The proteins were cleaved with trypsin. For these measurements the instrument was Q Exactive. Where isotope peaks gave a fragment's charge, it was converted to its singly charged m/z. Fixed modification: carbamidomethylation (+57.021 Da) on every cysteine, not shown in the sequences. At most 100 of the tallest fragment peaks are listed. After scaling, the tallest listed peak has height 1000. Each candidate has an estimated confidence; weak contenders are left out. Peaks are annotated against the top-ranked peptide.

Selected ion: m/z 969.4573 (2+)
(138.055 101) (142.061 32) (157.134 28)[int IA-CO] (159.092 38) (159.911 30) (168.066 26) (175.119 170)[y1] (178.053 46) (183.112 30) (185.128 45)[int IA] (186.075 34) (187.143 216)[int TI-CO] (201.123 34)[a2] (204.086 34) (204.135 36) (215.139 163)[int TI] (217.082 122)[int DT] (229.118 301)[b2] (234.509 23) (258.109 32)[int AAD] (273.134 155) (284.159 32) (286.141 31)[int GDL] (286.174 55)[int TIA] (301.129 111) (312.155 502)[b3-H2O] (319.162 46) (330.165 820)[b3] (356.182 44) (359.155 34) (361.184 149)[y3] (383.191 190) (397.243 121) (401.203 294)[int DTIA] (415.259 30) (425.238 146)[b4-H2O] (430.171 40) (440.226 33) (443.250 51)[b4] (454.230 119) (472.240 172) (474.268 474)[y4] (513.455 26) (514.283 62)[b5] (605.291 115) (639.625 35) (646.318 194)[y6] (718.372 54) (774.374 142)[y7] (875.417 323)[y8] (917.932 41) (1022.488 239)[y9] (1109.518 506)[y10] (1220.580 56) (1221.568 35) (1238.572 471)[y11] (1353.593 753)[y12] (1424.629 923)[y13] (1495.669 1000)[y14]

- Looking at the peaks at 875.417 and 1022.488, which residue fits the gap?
  Here the gap is 147.071, a match for phenylalanine (F) with its residue mass of 147.068.

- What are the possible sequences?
  IDTIAADESFTQGDLGER
ID confidence: firm